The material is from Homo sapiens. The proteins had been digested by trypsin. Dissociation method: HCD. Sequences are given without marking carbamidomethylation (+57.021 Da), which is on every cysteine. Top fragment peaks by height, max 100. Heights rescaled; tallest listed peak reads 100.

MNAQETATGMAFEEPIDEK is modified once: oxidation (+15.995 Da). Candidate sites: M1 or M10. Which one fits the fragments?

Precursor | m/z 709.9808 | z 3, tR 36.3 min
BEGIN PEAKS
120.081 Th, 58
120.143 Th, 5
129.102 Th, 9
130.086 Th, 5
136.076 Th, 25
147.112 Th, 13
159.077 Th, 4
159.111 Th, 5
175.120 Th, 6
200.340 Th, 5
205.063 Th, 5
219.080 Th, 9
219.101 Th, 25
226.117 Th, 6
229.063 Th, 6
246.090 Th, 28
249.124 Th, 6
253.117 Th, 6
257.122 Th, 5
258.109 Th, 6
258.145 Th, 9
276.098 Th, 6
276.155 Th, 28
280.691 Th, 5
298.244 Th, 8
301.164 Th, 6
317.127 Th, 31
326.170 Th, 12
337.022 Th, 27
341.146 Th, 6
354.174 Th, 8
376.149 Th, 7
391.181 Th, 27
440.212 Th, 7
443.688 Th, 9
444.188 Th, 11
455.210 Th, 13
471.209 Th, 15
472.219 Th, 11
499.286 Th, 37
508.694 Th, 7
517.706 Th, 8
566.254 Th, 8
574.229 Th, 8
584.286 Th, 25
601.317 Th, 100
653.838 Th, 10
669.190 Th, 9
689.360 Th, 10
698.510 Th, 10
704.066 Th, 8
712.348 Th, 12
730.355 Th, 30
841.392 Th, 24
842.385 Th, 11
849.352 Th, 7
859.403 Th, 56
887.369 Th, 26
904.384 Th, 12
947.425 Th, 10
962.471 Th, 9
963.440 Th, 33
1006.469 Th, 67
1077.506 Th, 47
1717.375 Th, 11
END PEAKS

Supporting ion data: b(2) at 246.090, b(3) at 317.127 and b(9) at 904.384. Fit: M10, not M1. The modification resides on M10; written in full, MNAQETATGM(ox)AFEEPIDEK.

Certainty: very high
Fragment matches: 120.081 (imm F), 129.102 (y(1)-H2O), 130.086 (y(1)-NH3), 147.112 (y(1)), 159.077 (internal TG), 205.063 (internal GM(ox)), 219.080 (internal M(ox)A), 229.063 (b(2)-NH3), 246.090 (b(2)), 258.109 (internal QE), 258.145 (y(2)-H2O), 276.098 (internal GM(ox)A), 276.155 (y(2)), 301.164 (y(5)^2), 317.127 (b(3)), 326.170 (internal PID), 391.181 (y(3)), 455.210 (internal EPID), 574.229 (b(5)), 584.286 (y(5)-NH3), 601.317 (y(5)), 712.348 (y(6)-H2O), 730.355 (y(6)), 841.392 (y(7)-H2O), 859.403 (y(7)), 904.384 (b(9)), 1006.469 (y(8)), 1077.506 (y(9))